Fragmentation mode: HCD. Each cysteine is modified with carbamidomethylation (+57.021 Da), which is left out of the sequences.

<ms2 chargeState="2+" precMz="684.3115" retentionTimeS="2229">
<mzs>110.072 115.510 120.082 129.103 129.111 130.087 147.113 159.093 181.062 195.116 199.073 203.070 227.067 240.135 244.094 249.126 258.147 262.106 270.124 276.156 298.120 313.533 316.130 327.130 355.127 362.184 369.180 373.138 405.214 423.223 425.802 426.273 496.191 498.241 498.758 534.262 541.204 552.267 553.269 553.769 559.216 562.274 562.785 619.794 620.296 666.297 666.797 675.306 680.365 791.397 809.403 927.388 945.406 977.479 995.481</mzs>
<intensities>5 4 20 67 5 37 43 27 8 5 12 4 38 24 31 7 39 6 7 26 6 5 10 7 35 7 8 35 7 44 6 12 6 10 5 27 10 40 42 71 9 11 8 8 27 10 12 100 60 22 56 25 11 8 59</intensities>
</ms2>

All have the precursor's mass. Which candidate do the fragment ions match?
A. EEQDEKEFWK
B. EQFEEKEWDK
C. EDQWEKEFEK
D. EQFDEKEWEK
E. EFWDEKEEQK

The answer is C.

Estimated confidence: 99%
Peaks accounted for: imm(F) = 120.08, y1-H2O = 129.10, y1-NH3 = 130.09, y1 = 147.11, imm(W) = 159.09, b2-H2O = 227.07, internal DQ = 244.09, y2-H2O = 258.15, y2 = 276.16, internal WE-H2O = 298.12, internal WE = 316.13, b3-H2O = 355.13, b3 = 373.14, y3-H2O = 405.21, y3 = 423.22, y7(2+) = 498.24, y4-H2O = 534.26, b4-H2O = 541.20, y4 = 552.27, y8-H2O(2+) = 553.27, y8-NH3(2+) = 553.77, b4 = 559.22, y8(2+) = 562.27, y9(2+) = 619.79, precursor-H2O(2+) = 675.31, y5 = 680.37, y6-H2O = 791.40, y6 = 809.40, b7-H2O = 927.39, b7 = 945.41, y7-H2O = 977.48, y7 = 995.48